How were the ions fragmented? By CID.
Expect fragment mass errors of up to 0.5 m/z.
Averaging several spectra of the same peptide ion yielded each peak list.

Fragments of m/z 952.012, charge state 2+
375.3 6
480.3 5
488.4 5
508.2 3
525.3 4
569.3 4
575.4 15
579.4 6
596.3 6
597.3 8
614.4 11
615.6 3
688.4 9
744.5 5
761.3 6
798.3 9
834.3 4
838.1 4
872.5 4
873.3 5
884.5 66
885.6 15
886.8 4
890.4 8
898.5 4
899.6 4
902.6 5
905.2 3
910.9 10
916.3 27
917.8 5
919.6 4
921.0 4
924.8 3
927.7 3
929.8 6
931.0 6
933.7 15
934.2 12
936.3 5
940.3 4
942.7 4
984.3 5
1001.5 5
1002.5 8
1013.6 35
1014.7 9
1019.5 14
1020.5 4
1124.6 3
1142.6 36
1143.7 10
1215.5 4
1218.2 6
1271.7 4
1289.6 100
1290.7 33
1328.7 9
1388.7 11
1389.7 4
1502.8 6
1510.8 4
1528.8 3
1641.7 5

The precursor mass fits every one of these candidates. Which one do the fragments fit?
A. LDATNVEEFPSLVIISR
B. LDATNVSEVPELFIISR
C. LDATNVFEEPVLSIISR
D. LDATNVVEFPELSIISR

Choice C, LDATNVFEEPVLSIISR. How many b and y ions match? 12 for A, 10 for B, 19 for C and 14 for D.

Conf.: 0.99
Ion assignments: 375.3 = y3, 488.4 = y4, 575.4 = y5, 596.3 = b6-H2O, 597.3 = b6-NH3, 614.4 = b6, 615.6 = b6 iso1, 688.4 = y6, 761.3 = b7, 838.1 = y15(2+), 872.5 = b8-H2O, 873.3 = b8-NH3, 884.5 = y8, 885.6 = y8 iso1, 890.4 = b8, 1001.5 = b9-H2O, 1002.5 = b9-NH3, 1013.6 = y9, 1014.7 = y9 iso1, 1019.5 = b9, 1020.5 = b9 iso1, 1124.6 = y10-H2O, 1142.6 = y10, 1143.7 = y10 iso1, 1215.5 = b11, 1271.7 = y11-H2O, 1289.6 = y11, 1290.7 = y11 iso1, 1328.7 = b12, 1388.7 = y12, 1389.7 = y12 iso1, 1502.8 = y13, 1510.8 = b14-H2O, 1528.8 = b14